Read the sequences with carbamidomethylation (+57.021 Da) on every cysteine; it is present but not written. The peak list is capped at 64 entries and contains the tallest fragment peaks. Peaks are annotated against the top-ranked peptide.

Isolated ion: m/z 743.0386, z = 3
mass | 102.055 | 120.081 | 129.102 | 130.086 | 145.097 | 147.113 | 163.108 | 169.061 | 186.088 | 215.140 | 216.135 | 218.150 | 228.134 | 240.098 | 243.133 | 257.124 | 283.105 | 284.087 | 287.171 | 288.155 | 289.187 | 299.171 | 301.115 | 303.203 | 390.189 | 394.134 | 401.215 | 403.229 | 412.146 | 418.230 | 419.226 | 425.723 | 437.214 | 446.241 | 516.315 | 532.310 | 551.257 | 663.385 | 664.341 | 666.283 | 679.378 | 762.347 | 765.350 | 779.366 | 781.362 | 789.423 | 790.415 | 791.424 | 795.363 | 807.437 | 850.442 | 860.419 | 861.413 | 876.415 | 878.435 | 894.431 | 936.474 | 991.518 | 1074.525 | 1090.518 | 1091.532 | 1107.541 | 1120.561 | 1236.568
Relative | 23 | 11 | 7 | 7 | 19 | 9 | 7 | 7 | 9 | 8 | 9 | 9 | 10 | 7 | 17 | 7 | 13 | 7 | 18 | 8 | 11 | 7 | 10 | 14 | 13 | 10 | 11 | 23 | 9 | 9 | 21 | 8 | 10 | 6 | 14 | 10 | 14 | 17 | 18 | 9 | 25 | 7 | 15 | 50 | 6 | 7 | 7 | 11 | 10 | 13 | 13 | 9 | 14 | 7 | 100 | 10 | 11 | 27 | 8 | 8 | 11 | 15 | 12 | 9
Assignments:
  147.113 y1 +K
  288.155 y5^2
  850.442 y7 +QF
  425.723 y7^2
  1107.541 y10 +GGE[+14.0157]
  1236.568 y11 +E
  437.214 b4
  551.257 b5 +N
  664.341 b6 +I
  779.366 b7 +D
  390.189 b7^2
  878.435 b8 +V
  991.518 b9 +L
  1120.561 b10 +E
  129.102 y1-H2O
  130.086 y1-NH3
  1090.518 y10-NH3
  762.347 b7-NH3
  860.419 b8-H2O
  861.413 b8-NH3
  215.140 int LE-CO
  228.134 int NI
  243.133 int LE
  102.055 imm(E)
  120.081 imm(F)
Rank 1: LGEHNIDVLEGGE[+14.0157]QFIDAEK
Estimated confidence: medium
Other possibilities: LGEHNIDVLEGGEQFID[+14.0157]AEK, very low; LGEHNIDVLEGGEQFIDAE[+14.0157]K, very low

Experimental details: Species listed for the study: Mus musculus and Rattus norvegicus. Protein digestion was performed with trypsin.